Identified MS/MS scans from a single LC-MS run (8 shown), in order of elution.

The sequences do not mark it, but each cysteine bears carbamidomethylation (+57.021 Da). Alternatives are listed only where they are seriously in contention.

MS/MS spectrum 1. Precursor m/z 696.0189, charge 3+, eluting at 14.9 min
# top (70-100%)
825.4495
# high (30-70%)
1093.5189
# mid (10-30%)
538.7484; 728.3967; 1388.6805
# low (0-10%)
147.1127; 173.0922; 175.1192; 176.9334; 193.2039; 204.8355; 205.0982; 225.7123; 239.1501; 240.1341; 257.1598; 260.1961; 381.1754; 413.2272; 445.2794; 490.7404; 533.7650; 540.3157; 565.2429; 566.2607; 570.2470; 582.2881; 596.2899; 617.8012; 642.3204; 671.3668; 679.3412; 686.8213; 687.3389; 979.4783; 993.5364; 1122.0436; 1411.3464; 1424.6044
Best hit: KQQQQSHNNPAPGPEGQLK
Assignment confidence: high, 99%
Share of listed intensity explained: 69%; Bond coverage: 9 of 18
What each peak is:
  147.1127 y1
  260.1961 y2
  445.2794 y4
  671.3668 y6
  728.3967 y7
  825.4495 y8
  413.2272 y8^2
  993.5364 y10
  257.1598 b2
  979.4783 b8
  1093.5189 b9
  239.1501 b2-18
  240.1341 b2-17
  538.7484 b9-17^2
  381.1754 internal-PGPE
  566.2607 internal-PGPEGQ

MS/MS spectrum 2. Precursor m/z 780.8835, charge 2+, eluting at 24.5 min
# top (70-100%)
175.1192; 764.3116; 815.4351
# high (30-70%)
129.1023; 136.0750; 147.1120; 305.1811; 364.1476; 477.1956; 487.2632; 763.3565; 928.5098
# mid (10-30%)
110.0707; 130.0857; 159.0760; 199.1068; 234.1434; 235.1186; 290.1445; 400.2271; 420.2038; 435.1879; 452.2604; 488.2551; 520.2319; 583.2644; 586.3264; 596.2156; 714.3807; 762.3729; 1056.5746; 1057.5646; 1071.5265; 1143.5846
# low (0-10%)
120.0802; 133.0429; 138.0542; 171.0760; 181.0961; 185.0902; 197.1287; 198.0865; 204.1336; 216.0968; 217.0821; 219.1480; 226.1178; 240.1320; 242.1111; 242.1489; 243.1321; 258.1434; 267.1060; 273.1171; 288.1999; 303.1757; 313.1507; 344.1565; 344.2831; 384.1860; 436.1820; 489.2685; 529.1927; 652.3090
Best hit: GTGDSSQITQVSPQR
Assignment confidence: high, 99%
Share of listed intensity explained: 33%; Bond coverage: 11 of 14
What each peak is:
  175.1192 y1
  303.1757 y2
  400.2271 y3
  487.2632 y4
  586.3264 y5
  714.3807 y6
  815.4351 y7
  928.5098 y8
  1056.5746 y9
  159.0760 b2
  216.0968 b3
  198.0865 b3-18
  313.1507 internal-SPQ

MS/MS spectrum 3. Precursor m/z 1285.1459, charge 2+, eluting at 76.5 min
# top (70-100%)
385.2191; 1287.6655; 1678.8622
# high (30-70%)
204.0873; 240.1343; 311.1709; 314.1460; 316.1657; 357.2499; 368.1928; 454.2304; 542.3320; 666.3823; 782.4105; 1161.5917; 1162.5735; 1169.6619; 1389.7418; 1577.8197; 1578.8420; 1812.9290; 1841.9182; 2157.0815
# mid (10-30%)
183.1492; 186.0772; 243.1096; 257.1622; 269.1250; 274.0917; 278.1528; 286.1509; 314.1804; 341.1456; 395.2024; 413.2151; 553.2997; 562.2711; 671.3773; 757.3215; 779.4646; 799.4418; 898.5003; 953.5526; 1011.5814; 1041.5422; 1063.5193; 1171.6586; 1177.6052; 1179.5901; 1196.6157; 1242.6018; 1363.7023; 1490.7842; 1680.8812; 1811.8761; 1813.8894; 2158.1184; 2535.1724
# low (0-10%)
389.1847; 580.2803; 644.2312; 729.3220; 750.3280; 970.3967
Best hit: AGGAGVPAFYTSTGYGTLVQEGGAPIK
Assignment confidence: high, 99%
Share of listed intensity explained: 46%; Bond coverage: 14 of 26
What each peak is:
  357.2499 y3
  542.3320 y6
  671.3773 y7
  799.4418 y8
  898.5003 y9
  1011.5814 y10
  1169.6619 y12
  1389.7418 y14
  1490.7842 y15
  1577.8197 y16
  1678.8622 y17
  1841.9182 y18
  2157.0815 y21
  314.1460 b5
  413.2151 b6
  782.4105 y8-17
  395.2024 b6-18
  1162.5735 b13-18
  286.1509 a5
  385.2191 a6
  243.1096 internal-GGAG
  316.1657 internal-PAF
  580.2803 internal-PAFYT

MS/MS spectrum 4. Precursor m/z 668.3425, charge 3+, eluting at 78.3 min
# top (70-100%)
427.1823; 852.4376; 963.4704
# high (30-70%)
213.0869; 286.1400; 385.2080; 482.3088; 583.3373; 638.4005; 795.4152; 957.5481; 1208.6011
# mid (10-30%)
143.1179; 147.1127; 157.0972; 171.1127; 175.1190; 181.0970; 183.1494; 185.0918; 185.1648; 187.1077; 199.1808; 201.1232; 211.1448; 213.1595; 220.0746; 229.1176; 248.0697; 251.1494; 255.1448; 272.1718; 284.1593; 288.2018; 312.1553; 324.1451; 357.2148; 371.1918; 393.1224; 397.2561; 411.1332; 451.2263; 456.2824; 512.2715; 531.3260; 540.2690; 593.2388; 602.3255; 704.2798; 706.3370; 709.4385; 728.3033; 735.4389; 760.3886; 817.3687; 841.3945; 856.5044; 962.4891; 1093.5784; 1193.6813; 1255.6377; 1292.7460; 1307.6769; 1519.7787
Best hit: VGIDVPDVDIQGPDWHLK
Assignment confidence: fairly high, 90%
Share of listed intensity explained: 37%; Bond coverage: 8 of 17
What each peak is:
  147.1127 y1
  397.2561 y3
  583.3373 y4
  852.4376 y7
  1093.5784 y9
  1307.6769 y11
  157.0972 b2
  385.2080 b4
  962.4891 y8-18
  963.4704 y8-17
  357.2148 a4
  286.1400 internal-GID
  312.1553 internal-DVP
  427.1823 internal-DVPD
  540.2690 internal-PDVDI

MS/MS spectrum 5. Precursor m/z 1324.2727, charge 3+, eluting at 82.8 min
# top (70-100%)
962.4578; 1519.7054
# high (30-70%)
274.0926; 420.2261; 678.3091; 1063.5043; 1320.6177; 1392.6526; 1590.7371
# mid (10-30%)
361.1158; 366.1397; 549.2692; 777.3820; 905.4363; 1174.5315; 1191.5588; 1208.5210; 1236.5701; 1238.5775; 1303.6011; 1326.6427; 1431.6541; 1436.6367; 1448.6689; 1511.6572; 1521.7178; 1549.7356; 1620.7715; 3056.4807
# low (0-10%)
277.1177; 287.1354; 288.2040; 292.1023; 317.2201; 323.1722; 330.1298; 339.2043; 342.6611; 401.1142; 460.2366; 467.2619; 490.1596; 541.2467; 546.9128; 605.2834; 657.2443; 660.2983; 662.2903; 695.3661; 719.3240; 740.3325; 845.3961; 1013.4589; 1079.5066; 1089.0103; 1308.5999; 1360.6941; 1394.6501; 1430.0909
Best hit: LDPQLQLHCSDEIASLCAEEAAAQEQTGQVEECLK
Assignment confidence: fairly high, 90%
Share of listed intensity explained: 62%; Bond coverage: 16 of 34
What each peak is:
  420.2261 y3
  549.2692 y4
  678.3091 y5
  777.3820 y6
  905.4363 y7
  962.4578 y8
  1063.5043 y9
  1191.5588 y10
  1320.6177 y11
  1448.6689 y12
  1519.7054 y13
  1590.7371 y14
  695.3661 b6
  1436.6367 b12
  1549.7356 b13
  1620.7715 b14
  660.2983 y5-18
  1174.5315 y10-17
  1303.6011 y11-17
  1431.6541 y12-17
  845.3961 b15-18^2
  287.1354 internal-QTG
  330.1298 internal-AEE
  339.2043 internal-PQL
  361.1158 internal-CAE
  467.2619 internal-PQLQ
  490.1596 internal-CAEE

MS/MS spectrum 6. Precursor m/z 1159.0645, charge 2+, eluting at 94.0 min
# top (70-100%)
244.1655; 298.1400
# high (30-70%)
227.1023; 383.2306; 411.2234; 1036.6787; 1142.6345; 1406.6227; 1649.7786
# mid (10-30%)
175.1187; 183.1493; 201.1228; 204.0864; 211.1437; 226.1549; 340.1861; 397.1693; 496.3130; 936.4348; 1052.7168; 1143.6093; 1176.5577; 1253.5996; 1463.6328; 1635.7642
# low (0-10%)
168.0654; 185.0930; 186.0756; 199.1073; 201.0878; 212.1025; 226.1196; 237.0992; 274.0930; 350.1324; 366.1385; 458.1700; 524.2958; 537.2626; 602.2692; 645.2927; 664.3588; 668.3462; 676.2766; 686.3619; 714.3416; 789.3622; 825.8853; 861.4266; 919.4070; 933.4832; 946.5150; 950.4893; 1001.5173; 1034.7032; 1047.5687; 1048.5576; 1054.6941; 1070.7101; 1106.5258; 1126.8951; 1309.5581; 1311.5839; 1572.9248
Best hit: IPEALSGPPSDFGLFLSDDDPK
Assignment confidence: fairly high, 90%
Share of listed intensity explained: 46%; Bond coverage: 10 of 21
What each peak is:
  244.1655 y2
  676.2766 y6
  789.3622 y7
  936.4348 y8
  1106.5258 y10
  1253.5996 y11
  1649.7786 y15
  211.1437 b2
  340.1861 b3
  411.2234 b4
  226.1549 y2-18
  919.4070 y8-17
  183.1493 a2
  383.2306 a4
  298.1400 internal-PEA
  350.1324 internal-SDF
  397.1693 internal-PPSD

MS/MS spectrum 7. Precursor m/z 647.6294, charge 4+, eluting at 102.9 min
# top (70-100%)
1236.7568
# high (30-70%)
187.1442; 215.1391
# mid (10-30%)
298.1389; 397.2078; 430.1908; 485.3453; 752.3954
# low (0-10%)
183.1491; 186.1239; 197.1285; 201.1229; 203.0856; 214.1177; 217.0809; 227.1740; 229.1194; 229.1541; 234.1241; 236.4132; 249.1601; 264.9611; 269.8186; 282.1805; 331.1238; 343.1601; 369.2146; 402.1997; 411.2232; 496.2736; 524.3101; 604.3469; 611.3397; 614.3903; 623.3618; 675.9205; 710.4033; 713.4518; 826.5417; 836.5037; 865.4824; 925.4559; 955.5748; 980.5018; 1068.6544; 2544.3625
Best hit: TLVPAEVVSENVIPALELVEPIKK
Assignment confidence: fairly high, 90%
Share of listed intensity explained: 79%; Bond coverage: 10 of 23
What each peak is:
  485.3453 y4
  614.3903 y5
  713.4518 y6
  826.5417 y7
  955.5748 y8
  1068.6544 y9
  1236.7568 y11
  215.1391 b2
  611.3397 b6
  710.4033 b7
  197.1285 b2-18
  187.1442 a2
  186.1239 internal-NV-28
  201.1229 internal-EV-28
  214.1177 internal-NV
  217.0809 internal-SE
  229.1194 internal-EV
  282.1805 internal-IPA
  298.1389 internal-PAE
  331.1238 internal-SEN
  343.1601 internal-ENV
  397.2078 internal-VPAE
  411.2232 internal-PALE
  430.1908 internal-VSEN
  496.2736 internal-PAEVV
  524.3101 internal-PALEL

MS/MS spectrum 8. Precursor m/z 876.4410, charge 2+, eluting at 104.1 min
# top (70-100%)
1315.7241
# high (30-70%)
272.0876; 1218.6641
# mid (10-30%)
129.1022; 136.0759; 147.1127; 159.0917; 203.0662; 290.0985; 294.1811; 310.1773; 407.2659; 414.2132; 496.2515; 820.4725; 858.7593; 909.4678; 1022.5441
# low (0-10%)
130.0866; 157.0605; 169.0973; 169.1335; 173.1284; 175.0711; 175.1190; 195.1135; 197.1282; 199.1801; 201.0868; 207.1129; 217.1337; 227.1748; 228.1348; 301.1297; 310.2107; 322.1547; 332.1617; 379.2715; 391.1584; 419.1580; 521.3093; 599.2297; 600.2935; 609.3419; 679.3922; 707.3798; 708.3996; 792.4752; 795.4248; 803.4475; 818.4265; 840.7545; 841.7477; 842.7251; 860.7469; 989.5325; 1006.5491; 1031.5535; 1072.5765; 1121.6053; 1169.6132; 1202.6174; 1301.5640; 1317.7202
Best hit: SDSFPPVINWLWYK
Assignment confidence: high, 99%
Share of listed intensity explained: 73%; Bond coverage: 12 of 13
What each peak is:
  147.1127 y1
  310.1773 y2
  496.2515 y3
  609.3419 y4
  795.4248 y5
  909.4678 y6
  1022.5441 y7
  1121.6053 y8
  1218.6641 y9
  1315.7241 y10
  203.0662 b2
  290.0985 b3
  129.1022 y1-18
  130.0866 y1-17
  272.0876 b3-18
  419.1580 b4-18
  175.0711 a2
  169.1335 internal-PV-28
  195.1135 internal-PP
  197.1282 internal-PV
  228.1348 internal-IN
  294.1811 internal-PPV
  301.1297 internal-NW
  310.2107 internal-PVI
  332.1617 internal-SFP
  407.2659 internal-PPVI
  414.2132 internal-INW
  521.3093 internal-PPVIN
  600.2935 internal-NWLW
  136.0759 imm. Y
  159.0917 imm. W

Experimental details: Organism(s): Ovis aries. Sample details: material: primary lymphatic muscle cells (cultured); medium: DMEM high glucose with 10% fetal bovine serum; pooling: cells pooled from three sheep by leg of origin. The protein sample was treated with trypsin for digestion. Measured on Q Exactive.